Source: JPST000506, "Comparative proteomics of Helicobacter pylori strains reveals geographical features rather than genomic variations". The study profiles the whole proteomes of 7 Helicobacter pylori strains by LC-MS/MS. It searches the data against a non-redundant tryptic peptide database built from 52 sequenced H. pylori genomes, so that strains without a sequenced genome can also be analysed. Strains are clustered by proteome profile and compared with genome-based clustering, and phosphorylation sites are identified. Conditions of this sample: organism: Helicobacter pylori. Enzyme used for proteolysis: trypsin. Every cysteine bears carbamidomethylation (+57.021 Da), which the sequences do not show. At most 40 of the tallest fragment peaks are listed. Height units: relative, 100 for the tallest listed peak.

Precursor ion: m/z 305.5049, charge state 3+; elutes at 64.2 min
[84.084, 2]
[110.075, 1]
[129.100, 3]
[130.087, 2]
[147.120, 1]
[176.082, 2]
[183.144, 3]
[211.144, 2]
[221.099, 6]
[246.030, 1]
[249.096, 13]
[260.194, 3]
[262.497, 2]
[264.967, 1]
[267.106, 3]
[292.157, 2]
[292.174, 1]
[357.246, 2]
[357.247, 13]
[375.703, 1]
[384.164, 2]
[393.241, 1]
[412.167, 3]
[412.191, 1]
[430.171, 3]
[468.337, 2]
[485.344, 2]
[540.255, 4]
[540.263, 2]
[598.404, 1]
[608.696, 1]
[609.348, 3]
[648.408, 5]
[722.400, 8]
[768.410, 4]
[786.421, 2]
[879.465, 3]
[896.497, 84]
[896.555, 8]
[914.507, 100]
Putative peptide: EHYKPIK - 0.99
PTMs: none
Mass error: -10.1 ppm
Intensity explained: 52%
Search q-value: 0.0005
Precursor neutral mass: 913.493 Da
Order taken from the database: none
Marked peaks:
[84.084, 2] [n/a]
[110.075, 1] [n/a]
[129.100, 3] [n/a]
[130.087, 2] [y(1)-NH3]
[147.120, 1] [n/a]
[176.082, 2] [n/a]
[183.144, 3] [n/a]
[211.144, 2] [n/a]
[221.099, 6] [n/a]
[246.030, 1] [n/a]
[249.096, 13] [b(2)-H2O]
[260.194, 3] [y(2)]
[262.497, 2] [n/a]
[264.967, 1] [n/a]
[267.106, 3] [b(2)]
[292.157, 2] [n/a]
[292.174, 1] [n/a]
[357.246, 2] [n/a]
[357.247, 13] [y(3)]
[375.703, 1] [b(6)-H2O²⁺]
[384.164, 2] [n/a]
[393.241, 1] [y(6)²⁺]
[412.167, 3] [b(3)-H2O]
[412.191, 1] [n/a]
[430.171, 3] [b(3)]
[468.337, 2] [n/a]
[485.344, 2] [y(4)]
[540.255, 4] [b(4)-H2O]
[540.263, 2] [n/a]
[598.404, 1] [n/a]
[608.696, 1] [n/a]
[609.348, 3] [n/a]
[648.408, 5] [y(5)]
[722.400, 8] [n/a]
[768.410, 4] [b(6)]
[786.421, 2] [n/a]
[879.465, 3] [n/a]
[896.497, 84] [n/a]
[896.555, 8] [n/a]
[914.507, 100] [precursor]